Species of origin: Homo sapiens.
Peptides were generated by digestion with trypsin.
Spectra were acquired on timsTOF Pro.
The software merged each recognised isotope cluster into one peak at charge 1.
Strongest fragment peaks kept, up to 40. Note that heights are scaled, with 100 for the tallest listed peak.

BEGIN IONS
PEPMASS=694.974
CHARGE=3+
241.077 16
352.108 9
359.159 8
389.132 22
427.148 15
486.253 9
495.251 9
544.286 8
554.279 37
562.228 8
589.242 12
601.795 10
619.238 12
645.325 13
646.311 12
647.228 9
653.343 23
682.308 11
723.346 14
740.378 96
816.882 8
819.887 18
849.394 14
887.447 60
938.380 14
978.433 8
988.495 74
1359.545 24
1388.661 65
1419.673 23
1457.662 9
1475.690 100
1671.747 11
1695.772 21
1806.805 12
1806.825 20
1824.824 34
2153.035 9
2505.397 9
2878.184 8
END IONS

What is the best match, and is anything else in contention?
EEEGYGESDVTFSVNQHR (99%)

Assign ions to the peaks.
389.132 -> int GESD, 427.148 -> b4-H2O, 544.286 -> y9++, 554.279 -> y4, 601.795 -> y10++, 647.228 -> b6-H2O, 653.343 -> y5, 723.346 -> y6-NH3, 740.378 -> y6, 819.887 -> y14++, 887.447 -> y7, 988.495 -> y8, 1457.662 -> y13-H2O, 1475.690 -> y13, 1695.772 -> y15, 1806.805 -> y16-H2O, 1824.824 -> y16